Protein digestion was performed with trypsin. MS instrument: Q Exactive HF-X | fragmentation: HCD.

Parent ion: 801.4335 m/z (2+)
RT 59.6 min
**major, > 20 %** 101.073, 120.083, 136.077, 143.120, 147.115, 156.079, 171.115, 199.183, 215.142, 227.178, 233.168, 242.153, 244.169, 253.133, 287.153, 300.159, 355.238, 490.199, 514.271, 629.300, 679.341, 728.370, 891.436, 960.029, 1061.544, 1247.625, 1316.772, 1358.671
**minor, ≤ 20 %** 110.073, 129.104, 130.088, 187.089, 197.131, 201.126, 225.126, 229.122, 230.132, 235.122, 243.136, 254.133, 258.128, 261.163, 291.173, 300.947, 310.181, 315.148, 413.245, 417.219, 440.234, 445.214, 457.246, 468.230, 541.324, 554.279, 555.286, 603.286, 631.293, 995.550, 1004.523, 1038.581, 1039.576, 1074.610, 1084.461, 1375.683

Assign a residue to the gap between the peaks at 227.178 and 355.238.
The two peaks differ by 128.060; this matches glutamine (Q), residue mass 128.059.

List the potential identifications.
IIQWGLYVN(deam)GFYK
Match probability: 0.99
Other candidates: -

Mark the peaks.
101.073	Imm-Q
120.083	Imm-F
129.104	y1-H2O
130.088	y1-NH3
136.077	Imm-Y
143.120	int(GL-CO)
147.115	y1
171.115	int(GL)
199.183	a2
227.178	b2
242.153	int(IQ)
287.153	int(QW-CO)
310.181	y2
315.148	int(QW)
355.238	b3
457.246	y3
514.271	y4
541.324	b4
629.300	y5
728.370	y6
891.436	y7
1004.523	y8
1061.544	y9
1247.625	y10
1375.683	y11

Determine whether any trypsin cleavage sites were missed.
No site was missed.